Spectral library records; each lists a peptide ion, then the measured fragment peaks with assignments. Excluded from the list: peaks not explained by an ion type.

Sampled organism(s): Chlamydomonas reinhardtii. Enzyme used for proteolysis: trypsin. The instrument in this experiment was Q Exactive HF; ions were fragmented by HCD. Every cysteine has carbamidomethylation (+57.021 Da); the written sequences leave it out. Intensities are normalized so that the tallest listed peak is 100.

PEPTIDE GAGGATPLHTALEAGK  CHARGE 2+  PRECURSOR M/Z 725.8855
- 1036.580 | 100 [y10],
- 275.171 | 70 [y3],
- 204.134 | 54 [y2],
- 397.182 | 51 [b6-18],
- 110.072 | 49 [imm. H],
- 129.102 | 47 [y1-18],
- 186.088 | 37 [b3],
- 689.382 | 31 [y7],
- 147.113 | 31 [y1],
- 286.150 | 30 [a5],
- 518.791 | 29 [y10^2],
- 243.109 | 28 [b4],
- 1137.616 | 25 [y11],
- 826.435 | 23 [y8],
- 413.725 | 22 [y8^2],
- 569.315 | 21 [y11^2],
- 129.066 | 21 [b2],
- 404.217 | 18 [y4],
- 717.386 | 18 [prec-18^2 M+1],
- 314.146 | 18 [b5],
- 101.071 | 18 [a2],
- 588.334 | 17 [y6],
- 387.198 | 17 [a6],
- 520.289 | 16 [int(PLHTA)],
- 934.482 | 15 [b11],
- 517.294 | 15 [y5],
- 130.086 | 15 [y1-17],
- 415.194 | 14 [b6],
- 939.513 | 14 [y9],
- 348.204 | 13 [int(PLH)],
- 215.114 | 13 [a4],
- 716.883 | 13 [prec-18^2],
- 239.114 | 12 [int(HT)],
- 186.123 | 12 [y2-18],
- 187.109 | 12 [y2-17]
Match probability: 0.99